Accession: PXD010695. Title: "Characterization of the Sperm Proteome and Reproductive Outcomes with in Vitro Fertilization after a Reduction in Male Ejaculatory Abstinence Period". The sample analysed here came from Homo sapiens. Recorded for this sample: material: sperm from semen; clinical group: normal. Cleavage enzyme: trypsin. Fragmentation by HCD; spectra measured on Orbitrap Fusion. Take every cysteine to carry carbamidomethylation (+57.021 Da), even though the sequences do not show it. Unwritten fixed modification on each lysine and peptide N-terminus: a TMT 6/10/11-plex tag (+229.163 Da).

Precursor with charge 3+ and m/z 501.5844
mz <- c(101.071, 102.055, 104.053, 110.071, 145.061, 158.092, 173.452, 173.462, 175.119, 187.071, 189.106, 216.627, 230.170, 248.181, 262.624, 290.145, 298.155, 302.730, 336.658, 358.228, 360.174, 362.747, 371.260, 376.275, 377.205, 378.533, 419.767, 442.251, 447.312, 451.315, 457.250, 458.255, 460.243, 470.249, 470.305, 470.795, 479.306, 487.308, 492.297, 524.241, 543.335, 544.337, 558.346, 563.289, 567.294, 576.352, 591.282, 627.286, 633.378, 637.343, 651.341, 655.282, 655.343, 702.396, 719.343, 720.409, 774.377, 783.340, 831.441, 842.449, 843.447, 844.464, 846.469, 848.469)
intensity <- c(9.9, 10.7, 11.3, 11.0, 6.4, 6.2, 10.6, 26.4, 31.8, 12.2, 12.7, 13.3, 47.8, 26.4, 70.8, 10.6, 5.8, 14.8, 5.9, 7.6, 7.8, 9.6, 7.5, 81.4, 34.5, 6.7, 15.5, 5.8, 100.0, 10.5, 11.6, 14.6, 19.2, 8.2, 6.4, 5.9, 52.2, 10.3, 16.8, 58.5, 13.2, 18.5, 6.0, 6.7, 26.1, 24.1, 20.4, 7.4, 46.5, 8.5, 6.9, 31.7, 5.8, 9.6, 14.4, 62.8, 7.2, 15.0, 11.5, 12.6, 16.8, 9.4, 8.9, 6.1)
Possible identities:
  M[Oxidation]M[Oxidation]MQSGEAK (prob. 99%)
Chemical formula: C55[13C]8H109N13[15N]2O20S3; Calculated mass: 1501.7345 Da; Backbone bonds with an ion: 8 of 8; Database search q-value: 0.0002
Peaks accounted for:
101.071 → imm Q
102.055 → imm E
104.053 → imm M
145.061 → int(SG)
187.071 → int(GE)
230.170 → tag ion
376.275 → y1
377.205 → b1
447.312 → y2
460.243 → b2-CH4SO
524.241 → b2
558.346 → y3-H2O
576.352 → y3
591.282 → b3-CH4SO
627.286 → a3
633.378 → y4
655.282 → b3
702.396 → y5-H2O
719.343 → b4-CH4SO
720.409 → y5
783.340 → b4
831.441 → y6-NH3
848.469 → y6